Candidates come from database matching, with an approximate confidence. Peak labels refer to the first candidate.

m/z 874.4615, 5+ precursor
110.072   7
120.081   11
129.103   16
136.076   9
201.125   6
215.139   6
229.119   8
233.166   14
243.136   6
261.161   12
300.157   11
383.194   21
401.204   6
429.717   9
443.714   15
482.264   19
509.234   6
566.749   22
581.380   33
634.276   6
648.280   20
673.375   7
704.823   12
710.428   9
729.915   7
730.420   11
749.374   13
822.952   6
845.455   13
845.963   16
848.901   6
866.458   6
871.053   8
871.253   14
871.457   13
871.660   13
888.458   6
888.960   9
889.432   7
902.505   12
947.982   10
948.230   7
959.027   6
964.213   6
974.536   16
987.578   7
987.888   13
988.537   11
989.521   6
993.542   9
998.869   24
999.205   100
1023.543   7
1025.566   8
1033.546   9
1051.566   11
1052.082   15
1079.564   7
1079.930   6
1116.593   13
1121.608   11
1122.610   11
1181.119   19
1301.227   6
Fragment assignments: y5 581.380, y6 +E 710.428, y8 +TY 974.536, y9 +F 1121.608, b7^2 443.714, b8^2 +M 509.234, b9^2 +D 566.749, b10^2 +Y 648.280, b11^2 +I 704.823, y14-NH3^2 822.952, precursor-NH3^5 871.053, int(IAD) 300.157, int(IADT) 401.204, Imm-H 110.072, Imm-F 120.081, Imm-Y 136.076, precursor-NH3^5 M+1 871.253, precursor-NH3^5 M+2 871.457, precursor-NH3^5 M+3 871.660, y9 M+1 1122.610
Candidates, best first:
* RVYTNDHMDYIADTVIAVLDRASSIKGLEFTYEPPVLR - 60%
Neutral mass: 4367.271 Da

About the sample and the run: Species in the dataset: Nitratidesulfovibrio vulgaris str. Hildenborough and Methanococcus maripaludis S2. Sample conditions: material: whole cells; medium: CCMA medium, anaerobic, 37 °C; time: stationary phase. Proteolysis: trypsin. Acquisition: HCD on Orbitrap Exploris 480.